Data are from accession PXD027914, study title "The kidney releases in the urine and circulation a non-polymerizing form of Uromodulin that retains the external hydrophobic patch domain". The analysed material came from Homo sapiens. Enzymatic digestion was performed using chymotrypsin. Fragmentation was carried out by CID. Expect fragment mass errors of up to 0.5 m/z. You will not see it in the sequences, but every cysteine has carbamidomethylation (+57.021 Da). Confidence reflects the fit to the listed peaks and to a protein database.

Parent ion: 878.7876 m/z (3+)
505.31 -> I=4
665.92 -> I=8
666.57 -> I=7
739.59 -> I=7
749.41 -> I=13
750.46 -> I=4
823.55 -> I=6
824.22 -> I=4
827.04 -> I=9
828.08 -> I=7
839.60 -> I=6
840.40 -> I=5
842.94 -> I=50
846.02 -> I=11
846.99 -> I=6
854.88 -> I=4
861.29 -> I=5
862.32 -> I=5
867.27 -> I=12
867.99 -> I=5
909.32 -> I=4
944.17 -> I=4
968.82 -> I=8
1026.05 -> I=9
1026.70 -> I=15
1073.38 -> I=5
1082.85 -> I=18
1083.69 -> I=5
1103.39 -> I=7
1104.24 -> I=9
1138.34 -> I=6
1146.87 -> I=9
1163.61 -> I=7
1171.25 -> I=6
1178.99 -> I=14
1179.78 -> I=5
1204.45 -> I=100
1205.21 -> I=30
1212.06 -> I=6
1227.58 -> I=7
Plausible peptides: {"VQDQLDDETLFPSKIGVPFPKNF": "very likely, 90%"}
Modified residues: none
Cleavages seen: 9 of 22
Neutral mass: 2633.341 Da
Residues the ladder does not order: D3-Q4, D7-L10, P12-V17, P18-F19, P20-F23
Peak identities:
y4: 505.31
y12^2: 665.92
y13^2: 739.59
y6: 749.41
y6 M+1: 750.46
y22^3: 846.02
y17^2: 968.82
y18^2: 1026.05
y19^2: 1082.85
y20^2 or y10: 1146.87
y21^2: 1204.45